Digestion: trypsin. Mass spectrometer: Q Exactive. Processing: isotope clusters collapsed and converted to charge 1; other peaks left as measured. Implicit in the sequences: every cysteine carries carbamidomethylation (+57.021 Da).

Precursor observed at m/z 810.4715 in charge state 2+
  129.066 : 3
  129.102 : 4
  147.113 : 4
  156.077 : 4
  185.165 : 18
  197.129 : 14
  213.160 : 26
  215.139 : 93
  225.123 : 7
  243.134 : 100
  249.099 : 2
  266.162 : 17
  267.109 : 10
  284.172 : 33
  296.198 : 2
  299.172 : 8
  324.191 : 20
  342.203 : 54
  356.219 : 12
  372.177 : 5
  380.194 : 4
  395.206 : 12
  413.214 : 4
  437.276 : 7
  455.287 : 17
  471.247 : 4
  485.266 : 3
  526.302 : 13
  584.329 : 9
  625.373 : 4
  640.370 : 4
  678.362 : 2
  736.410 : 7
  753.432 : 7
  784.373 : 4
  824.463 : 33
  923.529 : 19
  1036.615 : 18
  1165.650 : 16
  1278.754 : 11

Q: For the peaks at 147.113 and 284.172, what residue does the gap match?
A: The step is 137.059; histidine (H) has residue mass 137.059 and matches it.

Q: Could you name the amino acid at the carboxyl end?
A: Lysine, i.e. K.

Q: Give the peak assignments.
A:
129.102 y1-H2O
147.113 y1
185.165 internal IV-CO
213.160 internal IV
215.139 a2
225.123 b2-H2O
243.134 b2
249.099 internal EH-H2O
266.162 y2-H2O
267.109 internal EH
284.172 y2
299.172 internal VAQ
324.191 b3-H2O
342.203 b3
356.219 internal LEL
380.194 internal LEH
395.206 y3-H2O
413.214 y3
437.276 b4-H2O
455.287 b4
526.302 y4
584.329 b5
625.373 y5
753.432 y6
824.463 y7
923.529 y8
1036.615 y9
1165.650 y10
1278.754 y11

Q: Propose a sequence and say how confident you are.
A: EIVLELVAQVLEHK
Assignment confidence: 99%